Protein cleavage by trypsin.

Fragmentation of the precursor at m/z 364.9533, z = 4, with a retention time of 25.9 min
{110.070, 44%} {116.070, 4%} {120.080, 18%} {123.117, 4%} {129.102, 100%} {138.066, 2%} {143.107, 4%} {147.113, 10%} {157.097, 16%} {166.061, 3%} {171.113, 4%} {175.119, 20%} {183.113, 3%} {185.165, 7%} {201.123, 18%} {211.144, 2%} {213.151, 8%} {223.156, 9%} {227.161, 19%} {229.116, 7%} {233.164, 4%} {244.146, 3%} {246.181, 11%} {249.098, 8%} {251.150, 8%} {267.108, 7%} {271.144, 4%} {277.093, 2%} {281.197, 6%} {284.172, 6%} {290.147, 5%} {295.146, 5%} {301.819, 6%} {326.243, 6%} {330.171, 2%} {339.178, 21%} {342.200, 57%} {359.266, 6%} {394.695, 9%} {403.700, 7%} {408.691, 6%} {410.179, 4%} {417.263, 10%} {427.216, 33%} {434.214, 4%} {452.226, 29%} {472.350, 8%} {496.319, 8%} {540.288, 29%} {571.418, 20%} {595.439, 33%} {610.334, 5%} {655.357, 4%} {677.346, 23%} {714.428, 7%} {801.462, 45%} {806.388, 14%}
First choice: ILDLVPEHIHDR (confidence 0.99)
Modified residues: none | Elemental formula: C65H105N19O19 | Calculated monoisotopic mass: 1455.7834 Da | Precursor mass error: +0.5 ppm | Share of listed intensity explained: 35% | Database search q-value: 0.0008
Fragment ions: imm(H) 110.070; y1 175.119; y2 290.147; y7³⁺ 301.819; y5-H2O²⁺ 330.171; y5²⁺ 339.178; b3 342.200; y6-H2O²⁺ 394.695; y6²⁺ 403.700; y3-NH3 410.179; y7²⁺ 452.226; y4 540.288; y5 677.346; y6 806.388